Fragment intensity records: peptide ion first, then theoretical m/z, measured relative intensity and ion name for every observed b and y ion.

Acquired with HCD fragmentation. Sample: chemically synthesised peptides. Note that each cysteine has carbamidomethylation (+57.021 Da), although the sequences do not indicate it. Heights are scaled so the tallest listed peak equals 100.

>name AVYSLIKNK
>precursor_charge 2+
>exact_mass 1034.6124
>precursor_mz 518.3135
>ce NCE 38
MZ  Rel. Int.  assignment
147.113  17  y1
171.113  69  b2
261.156  89  y2
308.213  7  y5++
334.176  12  b3
351.729  5  y6++
389.251  97  y3
421.208  6  b4
433.261  24  y7++
502.335  56  y4
615.419  40  y5
702.451  100  y6
865.514  66  y7
$$$$

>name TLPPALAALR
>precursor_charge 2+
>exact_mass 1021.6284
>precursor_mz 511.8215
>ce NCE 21
MZ  Rel. Int.  assignment
215.139  4  b2
312.192  1  b3
356.229  1  y7++
359.240  1  y3
404.756  100  y8++
409.245  1  b4
430.277  1  y4
461.298  1  y9++
543.361  1  y5
593.366  1  b6
614.398  1  y6
664.403  1  b7
711.451  2  y7
808.504  8  y8
$$$$

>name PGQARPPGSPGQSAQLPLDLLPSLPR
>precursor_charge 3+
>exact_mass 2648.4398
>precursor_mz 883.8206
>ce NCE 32
MZ  Rel. Int.  assignment
155.081  6  b2
175.119  13  y1
272.172  10  y2
283.140  14  b3
354.177  4  b4
385.256  3  y3
472.288  2  y4
501.759  3  b11++
510.278  26  b5
560.840  8  y10++
565.789  11  b12++
569.341  51  y5
607.331  2  b6
609.305  11  b13++
617.382  2  y11++
644.823  15  b14++
708.853  39  b15++
765.395  23  b16++
795.509  18  y7
848.437  23  b9
910.536  16  y8
927.977  4  b19++
984.518  6  b20++
1002.512  10  b11
1023.620  8  y9
1120.672  100  y10
1130.570  8  b12
1217.602  3  b13
1233.757  13  y11
1288.639  8  b14
1361.815  7  y12
1416.698  6  b15
1529.782  8  b16
$$$$

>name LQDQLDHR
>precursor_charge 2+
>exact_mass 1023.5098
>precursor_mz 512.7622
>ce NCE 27
MZ  Rel. Int.  assignment
175.119  9  y1
242.150  40  b2
312.178  43  y2
334.677  2  y5++
357.177  11  b3
392.191  8  y6++
427.205  11  y3
456.220  25  y7++
485.235  4  b4
540.289  11  y4
598.320  2  b5
668.347  18  y5
713.346  5  b6
783.374  100  y6
850.405  4  b7
911.433  6  y7
$$$$

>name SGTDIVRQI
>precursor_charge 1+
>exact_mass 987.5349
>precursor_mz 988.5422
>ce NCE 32
MZ  Rel. Int.  assignment
361.135  38  b4
474.219  25  b5
515.330  22  y4
573.288  14  b6
628.414  100  y5
729.389  34  b7
$$$$

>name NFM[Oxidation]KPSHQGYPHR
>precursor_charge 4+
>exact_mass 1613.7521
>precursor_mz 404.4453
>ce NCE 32
MZ  Rel. Int.  assignment
175.119  53  y1
205.119  25  y3++
312.178  33  y2
360.177  9  y9+++
409.231  100  y3
429.700  6  b7++
447.720  17  y7++
491.236  14  y8++
539.763  33  y9++
572.294  8  y4
603.810  11  y10++
629.315  47  y5
757.374  33  y6
$$$$